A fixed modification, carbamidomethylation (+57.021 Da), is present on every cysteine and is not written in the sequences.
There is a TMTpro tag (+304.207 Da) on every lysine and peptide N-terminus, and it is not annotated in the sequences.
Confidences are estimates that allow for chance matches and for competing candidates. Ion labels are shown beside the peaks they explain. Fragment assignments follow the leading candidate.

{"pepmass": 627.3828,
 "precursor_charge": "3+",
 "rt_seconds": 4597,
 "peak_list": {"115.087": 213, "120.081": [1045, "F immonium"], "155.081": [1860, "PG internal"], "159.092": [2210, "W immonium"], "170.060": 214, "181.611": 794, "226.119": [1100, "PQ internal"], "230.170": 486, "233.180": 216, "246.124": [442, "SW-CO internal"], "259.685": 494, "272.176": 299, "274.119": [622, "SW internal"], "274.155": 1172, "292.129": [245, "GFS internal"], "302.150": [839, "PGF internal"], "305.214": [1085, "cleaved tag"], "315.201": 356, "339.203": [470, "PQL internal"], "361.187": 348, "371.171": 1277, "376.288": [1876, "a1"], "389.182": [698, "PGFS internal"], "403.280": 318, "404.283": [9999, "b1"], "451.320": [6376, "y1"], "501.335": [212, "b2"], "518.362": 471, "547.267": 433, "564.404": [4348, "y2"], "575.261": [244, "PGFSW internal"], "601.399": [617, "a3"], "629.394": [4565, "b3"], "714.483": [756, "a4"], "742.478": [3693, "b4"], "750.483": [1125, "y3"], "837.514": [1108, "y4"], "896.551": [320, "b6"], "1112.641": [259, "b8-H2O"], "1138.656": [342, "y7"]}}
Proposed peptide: VPQLPGFSWIK 99%
Modified residues: only the fixed ones | Explained intensity: 87%

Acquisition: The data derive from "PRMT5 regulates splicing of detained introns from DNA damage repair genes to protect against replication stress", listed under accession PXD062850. Biological source: Homo sapiens. Recorded for this sample: material: Merkel cell carcinoma cells. Proteolytic enzyme: trypsin. Mass spectrometer Orbitrap Eclipse, fragmentation HCD.